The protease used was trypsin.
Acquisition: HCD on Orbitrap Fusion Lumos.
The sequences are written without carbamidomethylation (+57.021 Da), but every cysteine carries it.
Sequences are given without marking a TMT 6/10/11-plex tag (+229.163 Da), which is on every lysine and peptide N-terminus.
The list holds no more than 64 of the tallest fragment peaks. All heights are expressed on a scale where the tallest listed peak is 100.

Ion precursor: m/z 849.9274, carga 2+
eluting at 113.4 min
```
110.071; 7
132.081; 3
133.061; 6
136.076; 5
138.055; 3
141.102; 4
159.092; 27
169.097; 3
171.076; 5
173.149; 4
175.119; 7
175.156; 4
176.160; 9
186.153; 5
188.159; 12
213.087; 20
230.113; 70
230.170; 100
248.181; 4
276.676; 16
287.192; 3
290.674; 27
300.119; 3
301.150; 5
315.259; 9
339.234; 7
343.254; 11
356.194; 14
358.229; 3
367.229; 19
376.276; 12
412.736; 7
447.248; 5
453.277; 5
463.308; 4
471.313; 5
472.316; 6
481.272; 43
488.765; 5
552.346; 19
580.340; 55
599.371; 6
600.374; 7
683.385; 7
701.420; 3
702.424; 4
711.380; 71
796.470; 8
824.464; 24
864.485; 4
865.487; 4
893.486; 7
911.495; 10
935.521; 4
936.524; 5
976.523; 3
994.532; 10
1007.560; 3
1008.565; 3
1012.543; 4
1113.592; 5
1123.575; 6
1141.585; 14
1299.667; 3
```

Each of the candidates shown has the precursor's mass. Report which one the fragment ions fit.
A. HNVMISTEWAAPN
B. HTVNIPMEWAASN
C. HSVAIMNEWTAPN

A
Matched b and y fragment ions: 11 for A, 2 for B and 4 for C.

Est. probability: 99%
Fragment assignments: H immonium at 110.071, y1 at 133.061, int. AP-CO at 141.102, W immonium at 159.092, int. AP at 169.097, y2-NH3 at 213.087, y2 at 230.113, whole tag at 230.170, y3 at 301.150, a1 at 339.234, b1 at 367.229, b6-H2O²⁺ at 447.248, a2 at 453.277, b2 at 481.272, a3 at 552.346, b3 at 580.340, a4 at 683.385, b4 at 711.380, a5 at 796.470, b5 at 824.464, b6-H2O at 893.486, b6 at 911.495, b7-H2O at 994.532, b7 at 1012.543, a8 at 1113.592, b8-H2O at 1123.575, b8 at 1141.585